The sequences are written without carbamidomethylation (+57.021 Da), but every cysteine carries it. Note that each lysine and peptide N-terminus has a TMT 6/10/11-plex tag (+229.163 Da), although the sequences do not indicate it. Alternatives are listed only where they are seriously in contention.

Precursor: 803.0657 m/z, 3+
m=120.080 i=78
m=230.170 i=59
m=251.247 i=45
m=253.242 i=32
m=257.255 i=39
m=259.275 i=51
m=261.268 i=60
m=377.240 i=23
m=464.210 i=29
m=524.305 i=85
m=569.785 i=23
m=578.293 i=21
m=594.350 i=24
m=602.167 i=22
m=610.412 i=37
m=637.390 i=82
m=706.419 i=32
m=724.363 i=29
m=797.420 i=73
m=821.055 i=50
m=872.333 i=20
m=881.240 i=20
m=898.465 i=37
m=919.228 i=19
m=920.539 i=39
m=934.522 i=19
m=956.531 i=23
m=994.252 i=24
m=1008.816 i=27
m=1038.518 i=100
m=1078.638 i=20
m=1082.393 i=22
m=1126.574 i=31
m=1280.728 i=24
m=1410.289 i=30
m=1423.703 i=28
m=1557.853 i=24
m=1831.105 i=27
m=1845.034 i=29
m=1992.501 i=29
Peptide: FFLCTLDNEGGSLFLSSDR (99%)
Modified residues: only the fixed ones
Molecular formula: C104[13C]4H164N25[15N]O34S
Theoretical neutral mass: 2406.1729 Da
Mass error: +1.0 ppm
Backbone bonds with an ion: 9 of 18
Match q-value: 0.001
Precursor neutral mass: 2406.175 Da
Assignments: y4 at 464.210, y6 at 724.363, y10 at 1038.518, b1 at 377.240, b2 at 524.305, b3 at 637.390, b4 at 797.420, b5 at 898.465, b7 at 1126.574, F immonium at 120.080, tag ion at 230.170

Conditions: Sample source (organism): Mytilus galloprovincialis. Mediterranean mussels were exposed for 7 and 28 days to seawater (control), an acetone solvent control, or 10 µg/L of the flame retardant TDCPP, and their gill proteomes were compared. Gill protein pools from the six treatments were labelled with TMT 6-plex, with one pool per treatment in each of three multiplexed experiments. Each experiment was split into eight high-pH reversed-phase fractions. Conditions of this sample: run type: fraction series; material: gills; mixed conditions: control, solvent control (acetone) and TDCPP 10 µg/L at 7 and 28 days; extract: high pH reversed-phase peptide fraction; fraction: fraction 7. The protease used was trypsin. Spectra were acquired on LTQ Orbitrap Elite.